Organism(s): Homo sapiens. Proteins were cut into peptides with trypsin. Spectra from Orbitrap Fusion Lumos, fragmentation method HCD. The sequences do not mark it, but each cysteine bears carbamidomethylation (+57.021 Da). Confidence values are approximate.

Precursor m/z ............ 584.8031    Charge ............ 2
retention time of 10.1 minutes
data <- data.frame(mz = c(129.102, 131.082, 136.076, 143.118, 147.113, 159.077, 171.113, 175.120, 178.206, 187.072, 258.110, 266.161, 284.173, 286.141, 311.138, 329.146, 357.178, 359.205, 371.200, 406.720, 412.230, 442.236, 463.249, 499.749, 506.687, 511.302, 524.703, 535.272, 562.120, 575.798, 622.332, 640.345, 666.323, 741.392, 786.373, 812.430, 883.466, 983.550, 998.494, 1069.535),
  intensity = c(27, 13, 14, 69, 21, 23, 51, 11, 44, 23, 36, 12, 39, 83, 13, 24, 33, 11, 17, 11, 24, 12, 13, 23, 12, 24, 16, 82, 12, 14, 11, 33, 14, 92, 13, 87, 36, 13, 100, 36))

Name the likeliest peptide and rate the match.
{"VADAATEVQHK": "99%"}

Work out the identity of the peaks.
  147.11 y1
  284.17 y2
  412.23 y3
  511.30 y4
  640.35 y5
  741.39 y6
  371.20 y6^2
  812.43 y7
  406.72 y7^2
  883.47 y8
  442.24 y8^2
  998.49 y9
  499.75 y9^2
  1069.54 y10
  535.27 y10^2
  171.11 b2
  286.14 b3
  357.18 b4
  129.10 y1-H2O
  266.16 y2-H2O
  622.33 y5-H2O
  143.12 a2
  575.80 parent-H2O^2
  159.08 internal-AD-CO
  187.07 internal-AD
  258.11 internal-ADA
  329.15 internal-ADAA

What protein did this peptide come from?
Centrosomal protein of 170 kDa (CEP170, Q5SW79), residues 143 to 153.

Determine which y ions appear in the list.
y1, y2, y3, y4, y5, y6, y7, y8, y9 and y10.

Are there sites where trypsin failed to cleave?
It has none.